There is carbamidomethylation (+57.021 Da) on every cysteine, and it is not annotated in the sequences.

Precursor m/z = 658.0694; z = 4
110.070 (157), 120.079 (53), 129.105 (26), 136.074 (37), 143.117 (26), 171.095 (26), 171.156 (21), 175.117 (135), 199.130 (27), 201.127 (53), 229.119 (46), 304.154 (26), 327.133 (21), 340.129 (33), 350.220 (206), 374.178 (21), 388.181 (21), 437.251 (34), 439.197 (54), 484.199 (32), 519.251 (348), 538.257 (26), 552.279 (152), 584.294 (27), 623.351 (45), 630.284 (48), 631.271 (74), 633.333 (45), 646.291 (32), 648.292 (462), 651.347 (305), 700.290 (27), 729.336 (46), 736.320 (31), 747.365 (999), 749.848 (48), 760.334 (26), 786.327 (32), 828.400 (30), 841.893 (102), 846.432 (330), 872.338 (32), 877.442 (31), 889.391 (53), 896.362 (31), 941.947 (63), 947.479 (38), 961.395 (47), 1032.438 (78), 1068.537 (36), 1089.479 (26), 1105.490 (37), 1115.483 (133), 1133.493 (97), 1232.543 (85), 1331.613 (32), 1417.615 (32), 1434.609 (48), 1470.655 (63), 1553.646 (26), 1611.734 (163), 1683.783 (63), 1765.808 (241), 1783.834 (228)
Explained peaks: 110.070 [Imm-H], 136.074 [Imm-Y], 175.117 [y1], 229.119 [int VE], 350.220 [b3], 388.181 [y3-NH3], 437.251 [b4], 439.197 [int VHSD], 519.251 [y4], 552.279 [b5], 623.351 [a6], 630.284 [y5-H2O], 631.271 [y5-NH3], 633.333 [b6-H2O], 648.292 [y5], 651.347 [b6], 747.365 [y6], 841.893 [b15(2+)], 846.432 [y7], 877.442 [b8], 941.947 [b17(2+)], 947.479 [y8], 1611.734 [b14], 1765.808 [b16-H2O], 1783.834 [b16]
Best match: LVHSDVPEEDRYGNATVVENTER
Assignment confidence: 99%
Mods: none; Monoisotopic mass: 2628.2416 Da; Intensity explained: 73%; Precursor neutral mass: 2628.248 Da; Stretches of unproven order: L1-H3, P7-E8, E9-N14, N20-E22

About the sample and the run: Species: Cucumis melo var. momordica. The proteins underwent trypsin digestion. The instrument was TripleTOF 5600.